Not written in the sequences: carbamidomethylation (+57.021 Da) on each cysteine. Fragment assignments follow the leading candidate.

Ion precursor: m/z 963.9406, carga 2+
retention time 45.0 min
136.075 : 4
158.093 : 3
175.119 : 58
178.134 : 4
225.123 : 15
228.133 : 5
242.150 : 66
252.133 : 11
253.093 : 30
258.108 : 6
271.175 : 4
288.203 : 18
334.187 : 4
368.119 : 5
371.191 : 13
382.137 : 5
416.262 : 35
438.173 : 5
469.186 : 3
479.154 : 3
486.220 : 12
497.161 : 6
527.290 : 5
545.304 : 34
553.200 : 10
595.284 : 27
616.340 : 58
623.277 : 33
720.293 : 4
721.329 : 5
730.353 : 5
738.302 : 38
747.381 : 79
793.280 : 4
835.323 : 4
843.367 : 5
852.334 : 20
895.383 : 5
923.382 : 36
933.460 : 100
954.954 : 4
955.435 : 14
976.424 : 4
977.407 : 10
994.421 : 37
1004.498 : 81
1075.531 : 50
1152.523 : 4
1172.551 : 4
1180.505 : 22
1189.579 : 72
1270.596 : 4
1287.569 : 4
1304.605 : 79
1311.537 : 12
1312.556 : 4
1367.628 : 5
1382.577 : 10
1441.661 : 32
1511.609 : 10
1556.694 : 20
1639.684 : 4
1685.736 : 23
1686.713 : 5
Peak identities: y1-NH3 158.093 | y1 175.119 | b2-NH3 225.123 | b2 242.150 | int. DH 253.093 | int. QE 258.108 | y2-NH3 271.175 | y2 288.203 | int. DHD 368.119 | b3 371.191 | int. EDH 382.137 | y3 416.262 | int. HDNA 438.173 | b4-NH3 469.186 | b4 486.220 | int. EDHD 497.161 | y4-H2O 527.290 | y4 545.304 | y10^2 595.284 | y5 616.340 | b5 623.277 | b6-H2O 720.293 | y12^2 721.329 | y6-NH3 730.353 | b6 738.302 | y6 747.381 | b7-NH3 835.323 | y14^2 843.367 | b7 852.334 | b8 923.382 | y7 933.460 | p-NH3^2 955.435 | b9-H2O 976.424 | b9-NH3 977.407 | b9 994.421 | y8 1004.498 | y9 1075.531 | y10-NH3 1172.551 | b10 1180.505 | y10 1189.579 | y11-NH3 1287.569 | y11 1304.605 | b11 1311.537 | b12 1382.577 | y12 1441.661 | b13 1511.609 | y13 1556.694 | b14 1639.684 | y14 1685.736
Putative peptide: LQEDHDNAAWMAEQLR
How sure: 99%
Elemental formula: C81H123N25O28S | Precursor mass error: -1.2 ppm | Share of listed intensity explained: 94% | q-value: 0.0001 | From protein: Low specificity L-threonine aldolase (ltaE, P58319) | Organism: Escherichia coli | Precursor neutral mass: 1925.867 Da

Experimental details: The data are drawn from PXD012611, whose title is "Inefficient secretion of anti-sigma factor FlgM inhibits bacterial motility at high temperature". Source organism: Escherichia coli. For digestion, trypsin was used. Data acquired on Q Exactive.